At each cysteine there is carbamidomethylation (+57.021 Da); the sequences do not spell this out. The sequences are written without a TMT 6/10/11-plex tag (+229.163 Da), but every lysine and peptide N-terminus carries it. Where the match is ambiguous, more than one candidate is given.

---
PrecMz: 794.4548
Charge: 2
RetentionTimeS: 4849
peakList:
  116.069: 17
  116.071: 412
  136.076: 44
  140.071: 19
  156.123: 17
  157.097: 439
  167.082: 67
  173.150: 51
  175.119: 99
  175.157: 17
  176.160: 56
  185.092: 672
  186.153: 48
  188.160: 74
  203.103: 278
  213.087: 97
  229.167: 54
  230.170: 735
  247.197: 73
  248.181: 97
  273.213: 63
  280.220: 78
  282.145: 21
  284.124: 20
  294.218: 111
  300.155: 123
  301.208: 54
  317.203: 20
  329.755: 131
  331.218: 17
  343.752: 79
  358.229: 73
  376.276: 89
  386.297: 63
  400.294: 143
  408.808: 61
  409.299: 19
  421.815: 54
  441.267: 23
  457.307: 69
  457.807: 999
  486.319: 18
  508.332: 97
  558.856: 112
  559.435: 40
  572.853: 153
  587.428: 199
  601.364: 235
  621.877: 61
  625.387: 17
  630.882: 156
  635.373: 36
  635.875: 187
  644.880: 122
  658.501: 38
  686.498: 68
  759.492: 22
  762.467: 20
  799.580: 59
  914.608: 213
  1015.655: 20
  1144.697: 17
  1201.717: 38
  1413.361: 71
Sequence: KVLDTEGSPSP
Estimated confidence: confident
Other contenders: none
Chemical formula: C64[13C]8H120N14[15N]2O23 | Cleavages seen: 10 of 10 | Stretches of unproven order: none
Identified fragments:
y1: 116.07
y2-H2O: 185.09
y2: 203.10
cleaved tag: 230.17
y3-H2O: 282.15
y3: 300.16
b5++: 508.33
a1: 559.44
b6++: 572.85
b1: 587.43
b7++: 601.36
b8-H2O++: 635.88
b8++: 644.88
a2: 658.50
b2: 686.50
b3: 799.58
b4: 914.61
b5: 1015.66
b6: 1144.70
b7: 1201.72

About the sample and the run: The sample derives from Emiliania huxleyi. The peptides result from digestion with trypsin. Setup: Q Exactive HF, HCD.